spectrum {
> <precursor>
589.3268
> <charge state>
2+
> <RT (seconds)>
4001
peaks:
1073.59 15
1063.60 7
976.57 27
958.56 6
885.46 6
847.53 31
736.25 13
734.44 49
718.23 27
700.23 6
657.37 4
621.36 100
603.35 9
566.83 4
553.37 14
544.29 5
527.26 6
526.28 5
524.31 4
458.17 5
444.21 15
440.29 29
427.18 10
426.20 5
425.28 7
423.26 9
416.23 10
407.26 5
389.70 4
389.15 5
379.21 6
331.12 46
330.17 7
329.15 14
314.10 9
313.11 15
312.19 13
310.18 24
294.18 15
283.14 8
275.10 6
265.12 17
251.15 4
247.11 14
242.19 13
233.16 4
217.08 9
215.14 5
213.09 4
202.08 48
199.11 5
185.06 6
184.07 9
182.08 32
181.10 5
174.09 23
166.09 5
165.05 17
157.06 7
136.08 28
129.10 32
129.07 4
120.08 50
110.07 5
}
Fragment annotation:
ion	m/z
y1 +Y	182.08
y2 +K	310.18
y3 +L	423.26
y4 +T	524.31
y5 +P	621.36
y6 +L	734.44
y7 +I	847.53
y8 +E	976.57
y9 +S	1063.60
b2 +NS	202.08
b3 +E	331.12
b4 +I	444.21
y5-H2O	603.35
y8-H2O	958.56
b2-H2O	184.07
b2-NH3	185.06
b3-H2O	313.11
b3-NH3	314.10
b4-H2O	426.20
b4-NH3	427.18
a2	174.09
int(PT-H2O)	181.10
int(PT)	199.11
int(TL)	215.14
int(SE)	217.08
int(LK)	242.19
int(LPT-H2O)	294.18
int(LPT)	312.19
int(SEI)	330.17
int(ILPT)	425.28
int(PTLK)	440.29
imm Y	136.08
Top candidate: NSEILPTLKY
Conf.: 99%
Close rivals: nothing close
Modifications: none
Precursor mass error: +0.0 ppm
Share of listed intensity explained: 65%
Cleavages seen: 9 of 9
Protein's organism: Homo sapiens
Observed mass: 1176.639 Da
Residues the ladder does not order: none
Another precursor seems to contribute: EYNNIQHLF [z=2] - y1 166.09, y3 416.23, y4 544.29, y5 657.37, y7 885.46

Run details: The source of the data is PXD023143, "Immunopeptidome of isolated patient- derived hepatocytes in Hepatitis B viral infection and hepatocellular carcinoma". The origin of the sample is Homo sapiens. The sample: extract: HLA-I bound peptides (immunoprecipitation). These are peptides measured without any protease digest. Instrument = Orbitrap Fusion Lumos; fragmentation = HCD.